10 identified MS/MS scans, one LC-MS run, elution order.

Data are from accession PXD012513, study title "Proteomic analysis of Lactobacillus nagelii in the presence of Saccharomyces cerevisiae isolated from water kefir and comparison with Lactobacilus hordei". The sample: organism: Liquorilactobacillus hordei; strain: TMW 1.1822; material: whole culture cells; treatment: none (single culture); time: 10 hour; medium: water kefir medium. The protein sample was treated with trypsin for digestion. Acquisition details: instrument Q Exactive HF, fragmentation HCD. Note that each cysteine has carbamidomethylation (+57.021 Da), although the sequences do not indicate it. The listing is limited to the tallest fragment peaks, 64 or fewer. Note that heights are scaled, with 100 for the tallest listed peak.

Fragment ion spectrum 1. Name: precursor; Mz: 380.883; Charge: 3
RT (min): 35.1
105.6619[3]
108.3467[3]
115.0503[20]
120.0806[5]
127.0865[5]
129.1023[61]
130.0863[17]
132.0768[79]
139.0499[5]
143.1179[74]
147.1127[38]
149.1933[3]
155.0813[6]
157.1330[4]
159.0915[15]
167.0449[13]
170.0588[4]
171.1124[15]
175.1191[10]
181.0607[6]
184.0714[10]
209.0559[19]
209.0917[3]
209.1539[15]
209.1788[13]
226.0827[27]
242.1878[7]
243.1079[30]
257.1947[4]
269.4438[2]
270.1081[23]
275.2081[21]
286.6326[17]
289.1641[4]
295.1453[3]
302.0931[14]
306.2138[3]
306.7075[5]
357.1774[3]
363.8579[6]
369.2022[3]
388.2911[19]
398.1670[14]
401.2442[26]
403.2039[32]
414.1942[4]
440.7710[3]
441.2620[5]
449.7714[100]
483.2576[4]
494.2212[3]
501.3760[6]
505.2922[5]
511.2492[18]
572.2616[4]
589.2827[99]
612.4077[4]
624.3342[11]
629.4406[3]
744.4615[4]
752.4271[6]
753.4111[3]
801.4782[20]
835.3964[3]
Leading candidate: NQPGDQLLKK - confident, 99%
PTMs: none
Bond coverage: 8 of 9
Labelled peaks:
105.6619[3] [?]
108.3467[3] [?]
115.0503[20] [?]
120.0806[5] [?]
127.0865[5] [?]
129.1023[61] [y1-H2O]
130.0863[17] [y1-NH3]
132.0768[79] [?]
139.0499[5] [?]
143.1179[74] [?]
147.1127[38] [y1]
149.1933[3] [?]
155.0813[6] [?]
157.1330[4] [?]
159.0915[15] [?]
167.0449[13] [?]
170.0588[4] [?]
171.1124[15] [?]
175.1191[10] [?]
181.0607[6] [?]
184.0714[10] [?]
209.0559[19] [?]
209.0917[3] [?]
209.1539[15] [?]
209.1788[13] [?]
226.0827[27] [b2-NH3]
242.1878[7] [?]
243.1079[30] [b2]
257.1947[4] [y2-H2O]
269.4438[2] [?]
270.1081[23] [internal-PGD]
275.2081[21] [y2]
286.6326[17] [?]
289.1641[4] [?]
295.1453[3] [?]
302.0931[14] [?]
306.2138[3] [?]
306.7075[5] [y5-NH3++]
357.1774[3] [internal-DQL]
363.8579[6] [?]
369.2022[3] [?]
388.2911[19] [y3]
398.1670[14] [internal-QPGD]
401.2442[26] [y7++]
403.2039[32] [?]
414.1942[4] [?]
440.7710[3] [y8-H2O++]
441.2620[5] [y8-NH3++]
449.7714[100] [y8++]
483.2576[4] [?]
494.2212[3] [?]
501.3760[6] [y4]
505.2922[5] [y9-NH3++]
511.2492[18] [internal-PGDQL]
572.2616[4] [?]
589.2827[99] [?]
612.4077[4] [y5-NH3]
624.3342[11] [internal-PGDQLL]
629.4406[3] [y5]
744.4615[4] [y6]
752.4271[6] [?]
753.4111[3] [?]
801.4782[20] [y7]
835.3964[3] [?]

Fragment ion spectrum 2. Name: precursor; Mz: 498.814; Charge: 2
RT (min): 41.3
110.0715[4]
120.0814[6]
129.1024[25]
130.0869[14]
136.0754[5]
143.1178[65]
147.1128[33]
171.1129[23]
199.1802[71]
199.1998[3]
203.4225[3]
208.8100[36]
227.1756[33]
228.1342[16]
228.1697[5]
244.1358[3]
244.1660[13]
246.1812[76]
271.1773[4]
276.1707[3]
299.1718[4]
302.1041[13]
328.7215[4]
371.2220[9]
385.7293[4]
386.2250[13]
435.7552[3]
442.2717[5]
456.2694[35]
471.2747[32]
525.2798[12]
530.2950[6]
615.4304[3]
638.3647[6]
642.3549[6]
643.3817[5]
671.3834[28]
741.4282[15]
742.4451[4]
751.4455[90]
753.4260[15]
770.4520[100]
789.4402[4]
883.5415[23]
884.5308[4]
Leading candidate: ILVGRPDVK - confident, 99%
PTMs: none
Bond coverage: 5 of 8
Labelled peaks:
110.0715[4] [?]
120.0814[6] [?]
129.1024[25] [y1-H2O]
130.0869[14] [y1-NH3]
136.0754[5] [?]
143.1178[65] [?]
147.1128[33] [y1]
171.1129[23] [?]
199.1802[71] [a2]
199.1998[3] [?]
203.4225[3] [?]
208.8100[36] [?]
227.1756[33] [b2]
228.1342[16] [?]
228.1697[5] [y2-H2O]
244.1358[3] [?]
244.1660[13] [?]
246.1812[76] [y2]
271.1773[4] [?]
276.1707[3] [?]
299.1718[4] [y5-NH3++]
302.1041[13] [?]
328.7215[4] [?]
371.2220[9] [?]
385.7293[4] [y7++]
386.2250[13] [?]
435.7552[3] [?]
442.2717[5] [y8++]
456.2694[35] [?]
471.2747[32] [?]
525.2798[12] [?]
530.2950[6] [?]
615.4304[3] [?]
638.3647[6] [?]
642.3549[6] [?]
643.3817[5] [?]
671.3834[28] [y6]
741.4282[15] [?]
742.4451[4] [?]
751.4455[90] [b7]
753.4260[15] [y7-NH3]
770.4520[100] [y7]
789.4402[4] [?]
883.5415[23] [y8]
884.5308[4] [?]

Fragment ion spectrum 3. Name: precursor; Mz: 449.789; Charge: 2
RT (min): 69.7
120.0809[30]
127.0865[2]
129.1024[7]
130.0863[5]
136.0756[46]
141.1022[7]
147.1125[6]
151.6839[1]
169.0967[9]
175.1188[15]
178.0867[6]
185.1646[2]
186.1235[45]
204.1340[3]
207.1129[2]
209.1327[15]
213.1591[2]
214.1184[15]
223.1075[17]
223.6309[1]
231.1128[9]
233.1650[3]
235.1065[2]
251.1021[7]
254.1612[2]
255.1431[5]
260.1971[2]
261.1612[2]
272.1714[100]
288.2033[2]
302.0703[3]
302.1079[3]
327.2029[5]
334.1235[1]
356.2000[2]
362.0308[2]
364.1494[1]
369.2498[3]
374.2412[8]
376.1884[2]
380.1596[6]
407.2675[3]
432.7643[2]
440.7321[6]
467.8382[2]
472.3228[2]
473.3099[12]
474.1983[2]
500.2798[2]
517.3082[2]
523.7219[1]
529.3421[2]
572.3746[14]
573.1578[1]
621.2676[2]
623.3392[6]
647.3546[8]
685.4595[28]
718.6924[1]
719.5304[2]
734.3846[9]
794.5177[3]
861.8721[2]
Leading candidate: NVLVVGLGK - confident, 99%
PTMs: none
Bond coverage: 6 of 8
Labelled peaks:
120.0809[30] [?]
127.0865[2] [?]
129.1024[7] [y1-H2O]
130.0863[5] [y1-NH3]
136.0756[46] [?]
141.1022[7] [?]
147.1125[6] [y1]
151.6839[1] [?]
169.0967[9] [?]
175.1188[15] [?]
178.0867[6] [?]
185.1646[2] [?]
186.1235[45] [a2]
204.1340[3] [y2]
207.1129[2] [?]
209.1327[15] [?]
213.1591[2] [?]
214.1184[15] [b2]
223.1075[17] [?]
223.6309[1] [?]
231.1128[9] [?]
233.1650[3] [?]
235.1065[2] [?]
251.1021[7] [?]
254.1612[2] [?]
255.1431[5] [?]
260.1971[2] [?]
261.1612[2] [?]
272.1714[100] [?]
288.2033[2] [?]
302.0703[3] [?]
302.1079[3] [?]
327.2029[5] [b3]
334.1235[1] [?]
356.2000[2] [?]
362.0308[2] [?]
364.1494[1] [?]
369.2498[3] [internal-LVVG]
374.2412[8] [y4]
376.1884[2] [?]
380.1596[6] [?]
407.2675[3] [?]
432.7643[2] [?]
440.7321[6] [?]
467.8382[2] [?]
472.3228[2] [?]
473.3099[12] [y5]
474.1983[2] [?]
500.2798[2] [?]
517.3082[2] [?]
523.7219[1] [?]
529.3421[2] [?]
572.3746[14] [y6]
573.1578[1] [?]
621.2676[2] [?]
623.3392[6] [?]
647.3546[8] [?]
685.4595[28] [y7]
718.6924[1] [?]
719.5304[2] [?]
734.3846[9] [?]
794.5177[3] [?]
861.8721[2] [?]

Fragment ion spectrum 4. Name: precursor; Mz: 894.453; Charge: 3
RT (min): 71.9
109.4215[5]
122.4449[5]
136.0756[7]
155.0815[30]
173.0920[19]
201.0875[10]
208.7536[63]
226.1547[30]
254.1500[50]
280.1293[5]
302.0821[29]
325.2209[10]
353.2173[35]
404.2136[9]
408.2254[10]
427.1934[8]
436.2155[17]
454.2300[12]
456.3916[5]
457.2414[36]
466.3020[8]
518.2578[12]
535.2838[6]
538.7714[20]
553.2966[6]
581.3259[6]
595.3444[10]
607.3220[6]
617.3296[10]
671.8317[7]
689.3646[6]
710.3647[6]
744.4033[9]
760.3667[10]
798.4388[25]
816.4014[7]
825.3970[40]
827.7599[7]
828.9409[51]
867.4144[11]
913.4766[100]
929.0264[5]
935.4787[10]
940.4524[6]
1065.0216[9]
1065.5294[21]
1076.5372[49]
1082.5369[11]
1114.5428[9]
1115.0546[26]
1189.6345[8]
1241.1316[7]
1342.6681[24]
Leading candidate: EAPGVVLEDDPKNQIYPQAVNAEGK - fairly confident, 90%
PTMs: none
Bond coverage: 10 of 24
Labelled peaks:
109.4215[5] [?]
122.4449[5] [?]
136.0756[7] [imm(Y)]
155.0815[30] [internal-PG]
173.0920[19] [a2]
201.0875[10] [b2]
208.7536[63] [?]
226.1547[30] [internal-PK]
254.1500[50] [internal-PGV]
280.1293[5] [b3-H2O]
302.0821[29] [?]
325.2209[10] [?]
353.2173[35] [internal-PGVV]
404.2136[9] [y4]
408.2254[10] [?]
427.1934[8] [?]
436.2155[17] [b5-H2O]
454.2300[12] [b5]
456.3916[5] [?]
457.2414[36] [y9++]
466.3020[8] [internal-PGVVL]
518.2578[12] [y5]
535.2838[6] [b6-H2O]
538.7714[20] [y10++]
553.2966[6] [b6]
581.3259[6] [?]
595.3444[10] [internal-PGVVLE]
607.3220[6] [?]
617.3296[10] [y6]
671.8317[7] [?]
689.3646[6] [?]
710.3647[6] [?]
744.4033[9] [internal-PKNQIY]
760.3667[10] [?]
798.4388[25] [?]
816.4014[7] [?]
825.3970[40] [?]
827.7599[7] [y23+++]
828.9409[51] [y15++]
867.4144[11] [?]
913.4766[100] [y9]
929.0264[5] [?]
935.4787[10] [?]
940.4524[6] [?]
1065.0216[9] [y19++]
1065.5294[21] [y19++ isotope]
1076.5372[49] [y10]
1082.5369[11] [b20++]
1114.5428[9] [?]
1115.0546[26] [?]
1189.6345[8] [y11]
1241.1316[7] [y23++]
1342.6681[24] [?]

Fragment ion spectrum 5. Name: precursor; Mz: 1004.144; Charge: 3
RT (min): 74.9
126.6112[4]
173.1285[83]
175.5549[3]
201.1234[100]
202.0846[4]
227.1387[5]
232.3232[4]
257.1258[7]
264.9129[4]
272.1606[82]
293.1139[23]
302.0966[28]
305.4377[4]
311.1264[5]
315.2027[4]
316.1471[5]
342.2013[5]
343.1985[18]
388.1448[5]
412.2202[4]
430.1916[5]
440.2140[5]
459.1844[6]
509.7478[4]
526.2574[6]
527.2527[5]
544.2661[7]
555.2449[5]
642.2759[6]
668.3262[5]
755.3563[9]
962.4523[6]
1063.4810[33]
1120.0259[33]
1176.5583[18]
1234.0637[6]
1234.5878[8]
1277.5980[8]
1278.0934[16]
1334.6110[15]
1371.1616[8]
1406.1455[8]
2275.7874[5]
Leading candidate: SLAANSDIISDNQQNDDDEKKSVIVEY - fairly confident, 90%
PTMs: none
Bond coverage: 10 of 26
Labelled peaks:
126.6112[4] [?]
173.1285[83] [a2]
175.5549[3] [?]
201.1234[100] [b2]
202.0846[4] [internal-NS]
227.1387[5] [?]
232.3232[4] [?]
257.1258[7] [internal-QQ]
264.9129[4] [?]
272.1606[82] [b3]
293.1139[23] [y2-H2O]
302.0966[28] [?]
305.4377[4] [?]
311.1264[5] [y2]
315.2027[4] [a4]
316.1471[5] [?]
342.2013[5] [internal-DII]
343.1985[18] [b4]
388.1448[5] [internal-ANSD]
412.2202[4] [?]
430.1916[5] [internal-NSDI]
440.2140[5] [b5-NH3]
459.1844[6] [?]
509.7478[4] [?]
526.2574[6] [b6-H2O]
527.2527[5] [b6-NH3]
544.2661[7] [b6]
555.2449[5] [?]
642.2759[6] [b7-NH3]
668.3262[5] [?]
755.3563[9] [b8-NH3]
962.4523[6] [y16++]
1063.4810[33] [y18++]
1120.0259[33] [y19++]
1176.5583[18] [y20++]
1234.0637[6] [y21++]
1234.5878[8] [?]
1277.5980[8] [y22++]
1278.0934[16] [y22++ isotope]
1334.6110[15] [y23++]
1371.1616[8] [?]
1406.1455[8] [b26-H2O++]
2275.7874[5] [?]

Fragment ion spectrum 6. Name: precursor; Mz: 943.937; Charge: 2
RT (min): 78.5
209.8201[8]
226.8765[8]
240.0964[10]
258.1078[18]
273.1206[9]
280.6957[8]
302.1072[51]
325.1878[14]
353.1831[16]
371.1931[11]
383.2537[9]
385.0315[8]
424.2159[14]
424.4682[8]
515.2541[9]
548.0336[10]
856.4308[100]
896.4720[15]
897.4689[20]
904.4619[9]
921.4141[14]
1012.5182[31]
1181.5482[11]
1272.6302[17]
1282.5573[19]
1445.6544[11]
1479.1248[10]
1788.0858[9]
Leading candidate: EQIAYTM(+15.99)IDTDNISEK - fairly confident, 90%
PTMs: oxidation on M7
Bond coverage: 5 of 15
Labelled peaks:
209.8201[8] [?]
226.8765[8] [?]
240.0964[10] [b2-H2O]
258.1078[18] [b2]
273.1206[9] [?]
280.6957[8] [?]
302.1072[51] [?]
325.1878[14] [?]
353.1831[16] [b3-H2O]
371.1931[11] [b3]
383.2537[9] [?]
385.0315[8] [?]
424.2159[14] [b4-H2O]
424.4682[8] [?]
515.2541[9] [?]
548.0336[10] [?]
856.4308[100] [?]
896.4720[15] [?]
897.4689[20] [?]
904.4619[9] [?]
921.4141[14] [y8]
1012.5182[31] [?]
1181.5482[11] [y10]
1272.6302[17] [?]
1282.5573[19] [?]
1445.6544[11] [y12]
1479.1248[10] [?]
1788.0858[9] [?]

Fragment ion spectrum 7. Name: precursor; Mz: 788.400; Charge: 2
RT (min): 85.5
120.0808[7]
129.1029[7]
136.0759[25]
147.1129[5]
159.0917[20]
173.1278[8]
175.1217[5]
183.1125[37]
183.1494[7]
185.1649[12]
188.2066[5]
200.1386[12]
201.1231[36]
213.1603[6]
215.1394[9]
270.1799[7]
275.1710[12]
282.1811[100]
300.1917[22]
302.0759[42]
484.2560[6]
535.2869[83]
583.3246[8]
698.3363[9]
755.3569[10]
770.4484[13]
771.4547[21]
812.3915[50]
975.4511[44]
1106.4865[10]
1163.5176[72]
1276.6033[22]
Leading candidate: VTVLGMYGGYPYAGK - confident, 99%
PTMs: none
Bond coverage: 9 of 14
Labelled peaks:
120.0808[7] [?]
129.1029[7] [y1-H2O]
136.0759[25] [imm(Y)]
147.1129[5] [y1]
159.0917[20] [?]
173.1278[8] [a2]
175.1217[5] [?]
183.1125[37] [b2-H2O]
183.1494[7] [?]
185.1649[12] [internal-VL-CO]
188.2066[5] [?]
200.1386[12] [?]
201.1231[36] [b2]
213.1603[6] [internal-VL]
215.1394[9] [?]
270.1799[7] [internal-VLG]
275.1710[12] [y3]
282.1811[100] [b3-H2O]
300.1917[22] [b3]
302.0759[42] [?]
484.2560[6] [?]
535.2869[83] [y5]
583.3246[8] [b6-H2O]
698.3363[9] [?]
755.3569[10] [?]
770.4484[13] [?]
771.4547[21] [?]
812.3915[50] [y8]
975.4511[44] [y9]
1106.4865[10] [y10]
1163.5176[72] [y11]
1276.6033[22] [y12]

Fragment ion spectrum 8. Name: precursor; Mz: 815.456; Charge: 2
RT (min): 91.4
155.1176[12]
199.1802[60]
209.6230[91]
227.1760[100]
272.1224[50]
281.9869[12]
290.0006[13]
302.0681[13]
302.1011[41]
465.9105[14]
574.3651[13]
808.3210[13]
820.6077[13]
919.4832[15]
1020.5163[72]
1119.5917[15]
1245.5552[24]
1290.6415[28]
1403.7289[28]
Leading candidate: IIIGNVTLDSDALSAK - fairly confident, 90%
PTMs: none
Bond coverage: 5 of 15
Labelled peaks:
155.1176[12] [?]
199.1802[60] [a2]
209.6230[91] [?]
227.1760[100] [b2]
272.1224[50] [?]
281.9869[12] [?]
290.0006[13] [?]
302.0681[13] [?]
302.1011[41] [?]
465.9105[14] [?]
574.3651[13] [?]
808.3210[13] [?]
820.6077[13] [?]
919.4832[15] [y9]
1020.5163[72] [y10]
1119.5917[15] [y11]
1245.5552[24] [?]
1290.6415[28] [y13]
1403.7289[28] [y14]

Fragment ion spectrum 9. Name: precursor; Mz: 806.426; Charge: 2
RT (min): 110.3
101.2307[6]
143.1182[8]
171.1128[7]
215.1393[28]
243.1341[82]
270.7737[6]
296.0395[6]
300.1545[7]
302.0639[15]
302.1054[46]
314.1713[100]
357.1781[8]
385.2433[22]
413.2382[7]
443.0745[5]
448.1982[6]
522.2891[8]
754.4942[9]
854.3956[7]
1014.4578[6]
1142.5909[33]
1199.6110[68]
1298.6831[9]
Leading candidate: IEAVGPYVNFFLDK - fairly confident, 90%
PTMs: none
Bond coverage: 5 of 13
Labelled peaks:
101.2307[6] [?]
143.1182[8] [internal-AV-CO]
171.1128[7] [internal-AV]
215.1393[28] [a2]
243.1341[82] [b2]
270.7737[6] [?]
296.0395[6] [?]
300.1545[7] [internal-EAV]
302.0639[15] [?]
302.1054[46] [?]
314.1713[100] [b3]
357.1781[8] [internal-EAVG]
385.2433[22] [a4]
413.2382[7] [b4]
443.0745[5] [?]
448.1982[6] [?]
522.2891[8] [y4]
754.4942[9] [?]
854.3956[7] [?]
1014.4578[6] [?]
1142.5909[33] [y9]
1199.6110[68] [y10]
1298.6831[9] [y11]

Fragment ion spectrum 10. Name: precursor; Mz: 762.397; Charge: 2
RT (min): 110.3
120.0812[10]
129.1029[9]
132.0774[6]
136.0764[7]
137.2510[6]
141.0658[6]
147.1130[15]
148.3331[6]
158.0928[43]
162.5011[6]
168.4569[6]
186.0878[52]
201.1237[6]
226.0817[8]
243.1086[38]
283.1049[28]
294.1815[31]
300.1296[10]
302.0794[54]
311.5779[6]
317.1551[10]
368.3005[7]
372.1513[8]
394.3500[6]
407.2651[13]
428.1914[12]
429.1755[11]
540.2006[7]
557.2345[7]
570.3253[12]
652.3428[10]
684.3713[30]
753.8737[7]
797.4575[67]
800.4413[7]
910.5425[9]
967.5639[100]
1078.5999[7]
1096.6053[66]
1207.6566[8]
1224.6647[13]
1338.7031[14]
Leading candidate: NANQEGILNYLFK - confident, 99%
PTMs: none
Bond coverage: 11 of 12
Labelled peaks:
120.0812[10] [imm(F)]
129.1029[9] [y1-H2O]
132.0774[6] [?]
136.0764[7] [imm(Y)]
137.2510[6] [?]
141.0658[6] [?]
147.1130[15] [y1]
148.3331[6] [?]
158.0928[43] [a2]
162.5011[6] [?]
168.4569[6] [?]
186.0878[52] [b2]
201.1237[6] [?]
226.0817[8] [?]
243.1086[38] [internal-NQ]
283.1049[28] [b3-NH3]
294.1815[31] [y2]
300.1296[10] [b3]
302.0794[54] [?]
311.5779[6] [?]
317.1551[10] [?]
368.3005[7] [?]
372.1513[8] [internal-NQE]
394.3500[6] [?]
407.2651[13] [y3]
428.1914[12] [b4]
429.1755[11] [internal-NQEG]
540.2006[7] [b5-NH3]
557.2345[7] [b5]
570.3253[12] [y4]
652.3428[10] [?]
684.3713[30] [y5]
753.8737[7] [?]
797.4575[67] [y6]
800.4413[7] [?]
910.5425[9] [y7]
967.5639[100] [y8]
1078.5999[7] [y9-H2O]
1096.6053[66] [y9]
1207.6566[8] [?]
1224.6647[13] [y10]
1338.7031[14] [y11]